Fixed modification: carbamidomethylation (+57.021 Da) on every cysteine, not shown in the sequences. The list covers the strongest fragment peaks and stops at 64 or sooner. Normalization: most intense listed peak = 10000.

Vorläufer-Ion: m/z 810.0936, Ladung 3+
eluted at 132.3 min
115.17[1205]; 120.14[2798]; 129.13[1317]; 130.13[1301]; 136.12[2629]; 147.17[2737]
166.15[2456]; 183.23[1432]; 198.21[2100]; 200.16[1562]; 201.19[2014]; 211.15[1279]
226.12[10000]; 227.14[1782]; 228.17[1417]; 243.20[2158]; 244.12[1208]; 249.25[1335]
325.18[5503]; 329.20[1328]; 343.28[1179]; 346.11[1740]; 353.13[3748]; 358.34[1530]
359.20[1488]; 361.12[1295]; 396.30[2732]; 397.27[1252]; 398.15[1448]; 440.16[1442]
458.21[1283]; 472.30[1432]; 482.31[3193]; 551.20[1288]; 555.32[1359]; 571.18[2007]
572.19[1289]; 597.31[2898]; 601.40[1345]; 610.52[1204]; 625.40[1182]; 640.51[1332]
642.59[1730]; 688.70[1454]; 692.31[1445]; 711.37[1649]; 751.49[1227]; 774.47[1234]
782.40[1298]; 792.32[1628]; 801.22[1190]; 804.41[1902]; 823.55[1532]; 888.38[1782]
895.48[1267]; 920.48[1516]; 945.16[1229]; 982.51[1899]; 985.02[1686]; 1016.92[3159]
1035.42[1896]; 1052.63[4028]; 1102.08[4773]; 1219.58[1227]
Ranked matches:
  PQVAGSLEEALNALDLDREFLK: 0.99
Matched intensity: 46%
Marked peaks:
147.17  y(1)+
692.31  y(5)+
920.48  y(7)+
1035.42  y(8)+
1219.58  y(10)+
610.52  y(10)++
888.38  y(15)++
945.16  y(16)++
1016.92  y(18)++
1052.63  y(19)++
1102.08  y(20)++
226.12  b(2)+
325.18  b(3)+
396.30  b(4)+
782.40  b(8)+
982.51  b(10)+
129.13  y(1)-H2O+
243.20  y(2)-NH3+
198.21  a(2)+
625.40  a(7)+
804.41  precursor-H2O+++
120.14  immonium F

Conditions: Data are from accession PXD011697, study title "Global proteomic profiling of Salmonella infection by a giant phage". Sample origin: Salmonella phage SPN3US. Conditions of this sample: material: cells; medium: M9CA medium with glucose. Cleavage enzyme: trypsin. Instrument | Orbitrap Fusion Lumos. Expect fragment mass errors of up to 0.5 m/z.